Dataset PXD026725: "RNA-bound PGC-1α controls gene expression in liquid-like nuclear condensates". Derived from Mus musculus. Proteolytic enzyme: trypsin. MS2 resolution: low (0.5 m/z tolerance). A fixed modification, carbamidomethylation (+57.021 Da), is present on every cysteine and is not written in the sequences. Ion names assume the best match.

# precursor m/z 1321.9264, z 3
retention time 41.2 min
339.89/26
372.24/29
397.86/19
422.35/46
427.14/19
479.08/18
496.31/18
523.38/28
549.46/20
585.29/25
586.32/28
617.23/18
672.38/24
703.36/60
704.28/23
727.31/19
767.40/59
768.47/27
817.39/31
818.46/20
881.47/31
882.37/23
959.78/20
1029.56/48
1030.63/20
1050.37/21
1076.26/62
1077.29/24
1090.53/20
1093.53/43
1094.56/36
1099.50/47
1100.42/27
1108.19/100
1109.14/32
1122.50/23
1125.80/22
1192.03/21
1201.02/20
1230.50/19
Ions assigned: 1076.26 b20²⁺ | 1099.50 y29³⁺ | 1093.53 y19²⁺ | 1050.37 y18²⁺ | 617.23 y5
Candidates, best first:
1. [Acetyl]-AAEEPQQQKQEPLGSDSEGVNCLAYDEAIM[Oxidation]AQQDR | 50%
2. AGTSSAGASGWTSAGSLNSVPTNSAQQGHNSPDNPM[Oxidation]TSSTK | 20%
3. something else | 30%
Different peptides fit this precursor.
Precursor neutral mass: 3962.757 Da